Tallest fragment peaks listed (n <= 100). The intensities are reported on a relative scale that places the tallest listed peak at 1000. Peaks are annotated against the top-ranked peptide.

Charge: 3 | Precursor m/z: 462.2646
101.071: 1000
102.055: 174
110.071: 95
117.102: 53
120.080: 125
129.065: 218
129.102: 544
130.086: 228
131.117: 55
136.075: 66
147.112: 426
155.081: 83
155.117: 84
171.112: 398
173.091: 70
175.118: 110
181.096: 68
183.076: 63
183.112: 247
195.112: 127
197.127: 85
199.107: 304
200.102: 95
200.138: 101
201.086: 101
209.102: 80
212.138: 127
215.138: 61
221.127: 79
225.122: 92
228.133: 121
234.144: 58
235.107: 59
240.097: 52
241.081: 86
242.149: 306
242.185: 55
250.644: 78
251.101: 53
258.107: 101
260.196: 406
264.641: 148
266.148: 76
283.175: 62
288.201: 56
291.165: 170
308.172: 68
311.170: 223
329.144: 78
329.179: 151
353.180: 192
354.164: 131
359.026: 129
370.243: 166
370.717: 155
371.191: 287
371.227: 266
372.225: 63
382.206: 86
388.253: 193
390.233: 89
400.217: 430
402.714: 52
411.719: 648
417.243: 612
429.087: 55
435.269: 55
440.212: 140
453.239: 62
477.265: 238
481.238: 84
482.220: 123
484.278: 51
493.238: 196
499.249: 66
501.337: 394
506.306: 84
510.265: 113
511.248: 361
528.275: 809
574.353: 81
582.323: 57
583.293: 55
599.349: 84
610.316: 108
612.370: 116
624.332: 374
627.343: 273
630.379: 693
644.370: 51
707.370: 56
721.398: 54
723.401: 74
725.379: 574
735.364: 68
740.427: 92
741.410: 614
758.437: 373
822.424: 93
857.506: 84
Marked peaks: 101.071 Imm-Q, 102.055 Imm-E, 129.102 y1-H2O, 130.086 y1-NH3, 147.112 y1, 183.112 b2-NH3, 200.138 b2, 242.185 y2-H2O, 260.196 y2, 264.641 b5 2+, 311.170 b3-H2O, 329.144 int(EAQ), 329.179 b3, 353.180 int(QEL-H2O), 370.243 y3-H2O, 370.717 y6-H2O 2+, 371.191 int(QEL), 371.227 y3-NH3, 372.225 a4, 382.206 b4-H2O, 388.253 y3, 400.217 b4, 484.278 y8-H2O 2+, 499.249 int(QELQ), 501.337 y4, 510.265 b5-H2O, 511.248 b5-NH3, 528.275 b5, 599.349 a6, 610.316 b6-NH3, 612.370 y5-H2O, 627.343 b6, 630.379 y5, 740.427 y6-H2O, 741.410 y6-NH3, 758.437 y6, 857.506 y7
Ranking:
1) KAEAQVQELQLK (prob. 99%)
Precursor mass error: -0.2 ppm
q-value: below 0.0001
Organism: Sparus aurata
Residues whose order the peaks leave open: K1-A2

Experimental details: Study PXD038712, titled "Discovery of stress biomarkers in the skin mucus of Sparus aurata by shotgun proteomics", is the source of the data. Sample origin: Sparus aurata. The sample: material: skin mucus; treatment: hypoxia. The protease here was trypsin. Source instrument: Q Exactive.